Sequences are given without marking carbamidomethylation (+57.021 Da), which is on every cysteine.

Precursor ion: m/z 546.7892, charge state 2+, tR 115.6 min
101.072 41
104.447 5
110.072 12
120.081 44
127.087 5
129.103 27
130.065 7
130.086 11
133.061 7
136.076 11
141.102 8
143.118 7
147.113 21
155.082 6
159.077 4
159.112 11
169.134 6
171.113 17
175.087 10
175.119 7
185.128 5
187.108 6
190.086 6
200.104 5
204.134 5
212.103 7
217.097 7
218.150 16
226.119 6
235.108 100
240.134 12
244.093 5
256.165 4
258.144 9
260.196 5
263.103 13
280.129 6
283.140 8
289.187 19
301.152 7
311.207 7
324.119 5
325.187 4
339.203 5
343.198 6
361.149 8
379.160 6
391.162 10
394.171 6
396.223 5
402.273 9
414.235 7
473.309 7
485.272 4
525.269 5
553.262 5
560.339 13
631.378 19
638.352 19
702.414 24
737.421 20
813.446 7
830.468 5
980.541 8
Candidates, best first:
#1 DFQAASALAAK, very high, 99%
Modifications: none
Formula: C48H77N13O16
Monoisotopic mass: 1091.5611 Da
Intensity explained: 57%
Bond coverage: 9 of 10
From protein: PF04402 family protein (L490_4037, A0ABR4RIP7)
Location: 138-148
Taxon: Bordetella bronchiseptica
Order not fixed by the main ion series: D1-F2
Fragment annotation: 101.072 Q immonium | 120.081 F immonium | 129.103 y1-H2O | 130.086 y1-NH3 | 147.113 y1 | 159.077 AS internal | 185.128 AL internal | 200.104 QA internal | 218.150 y2 | 235.108 a2 | 256.165 ALA internal | 263.103 b2 | 289.187 y3 | 301.152 AASA internal | 343.198 y8-NH3^2+ | 391.162 b3 | 402.273 y4 | 473.309 y5 | 560.339 y6 | 631.378 y7 | 702.414 y8 | 813.446 y9-NH3 | 830.468 y9
Likely interfering peptide: LGSVVGYSAIK/2 at m/z 547.32, with 171.113 b2 | 258.144 b3 | 260.196 y2 | 638.352 y6 | 737.421 y7 | 980.541 y10

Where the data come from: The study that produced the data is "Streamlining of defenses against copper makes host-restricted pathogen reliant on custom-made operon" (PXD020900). The sample originates from Bordetella bronchiseptica. French press lysis; ultracentrifugation into soluble and insoluble fractions; short SDS-PAGE stacking, one gel slice per sample, in-gel trypsin digestion; nanoLC C18 500 mm, 170 min gradient; Q Exactive HCD top-15 DDA. Protease: trypsin. The instrument in this experiment was Q Exactive.